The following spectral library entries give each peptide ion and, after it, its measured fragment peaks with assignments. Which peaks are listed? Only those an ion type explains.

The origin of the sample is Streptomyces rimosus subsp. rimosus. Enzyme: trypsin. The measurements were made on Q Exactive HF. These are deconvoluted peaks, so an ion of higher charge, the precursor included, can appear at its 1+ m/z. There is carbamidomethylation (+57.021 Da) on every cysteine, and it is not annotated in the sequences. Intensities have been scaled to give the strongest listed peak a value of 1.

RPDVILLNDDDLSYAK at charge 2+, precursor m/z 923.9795
129.10   0.08 <y(1)-H2O>
130.09   0.05 <y(1)-NH3>
136.08   0.14 <Y immonium>
147.11   0.10 <y(1)>
200.14   0.02 <y(2)-H2O>
218.15   0.12 <y(2)>
251.10   0.02 <internal-SY>
254.16   0.06 <b(2)>
369.19   0.11 <b(3)>
381.21   0.09 <y(3)>
460.13   0.03 <internal-NDDD>
581.34   0.13 <b(5)>
694.43   0.09 <b(6)>
696.36   0.04 <y(6)>
807.51   0.10 <b(7)>
811.39   0.03 <y(7)>
921.56   0.03 <b(8)>
1036.58   0.07 <b(9)>
1151.61   0.08 <b(10)>
1153.55   0.02 <y(10)>
1249.61   0.04 <b(11)-NH3>
1266.64   0.38 <b(11)>
1379.72   0.06 <b(12)>
1448.74   0.16 <b(13)-H2O>
1466.75   0.14 <b(13)>
1478.78   0.03 <y(13)>
1601.82   0.05 <a(14)>
1629.82   0.06 <b(14)>
1672.86   0.03 <y(15)-H2O>
1700.85   0.06 <b(15)>
1846.96   1.00 <prec>
Match probability: 99%